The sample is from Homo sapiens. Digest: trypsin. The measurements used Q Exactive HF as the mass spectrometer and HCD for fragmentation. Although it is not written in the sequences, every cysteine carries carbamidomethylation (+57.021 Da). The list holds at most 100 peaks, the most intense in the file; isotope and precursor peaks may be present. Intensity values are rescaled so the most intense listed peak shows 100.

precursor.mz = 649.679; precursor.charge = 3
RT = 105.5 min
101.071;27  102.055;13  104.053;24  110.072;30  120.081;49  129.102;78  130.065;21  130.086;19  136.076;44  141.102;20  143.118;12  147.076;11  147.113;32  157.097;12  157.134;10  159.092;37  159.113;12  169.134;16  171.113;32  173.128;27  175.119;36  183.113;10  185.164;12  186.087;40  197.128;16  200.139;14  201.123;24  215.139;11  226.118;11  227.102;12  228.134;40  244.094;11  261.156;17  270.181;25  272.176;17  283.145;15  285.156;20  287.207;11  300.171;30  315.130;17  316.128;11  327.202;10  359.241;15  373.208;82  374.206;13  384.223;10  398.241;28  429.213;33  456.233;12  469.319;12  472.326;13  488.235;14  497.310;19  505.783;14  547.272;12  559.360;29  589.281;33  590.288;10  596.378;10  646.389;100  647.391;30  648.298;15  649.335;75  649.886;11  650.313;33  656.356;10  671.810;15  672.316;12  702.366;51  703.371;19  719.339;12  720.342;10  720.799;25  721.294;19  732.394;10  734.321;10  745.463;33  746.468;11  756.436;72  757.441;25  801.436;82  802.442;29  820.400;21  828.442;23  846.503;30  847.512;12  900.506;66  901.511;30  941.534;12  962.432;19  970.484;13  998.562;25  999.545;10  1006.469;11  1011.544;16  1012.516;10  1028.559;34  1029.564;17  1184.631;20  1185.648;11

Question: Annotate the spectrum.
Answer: 175.119: y1+ +R, 359.241: y3+ +AI, 472.326: y4+ +L, 559.360: y5+ +S, 646.389: y6+ +S, 745.463: y7+ +V, 846.503: y8+ +T, 186.087: b2+ +AN, 315.130: b3+ +E, 970.484: b9+, 102.055: imm E, 104.053: imm M, 647.391: y6+ M+1, 746.468: y7+ M+1, 847.512: y8+ M+1

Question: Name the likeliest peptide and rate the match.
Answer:
#1 ANEPVKTETMTVSSLAIR	0.99

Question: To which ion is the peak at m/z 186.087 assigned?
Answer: m/z 186.087 represents b2+, namely the first 2 residues (AN), charge 1+.

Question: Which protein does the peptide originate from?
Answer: Isoform 4 of Band 4.1-like protein 1 (EPB41L1, Q9H4G0-4), residues 511 to 528.

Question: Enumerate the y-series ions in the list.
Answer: y1, y3, y4, y5, y6, y7 and y8.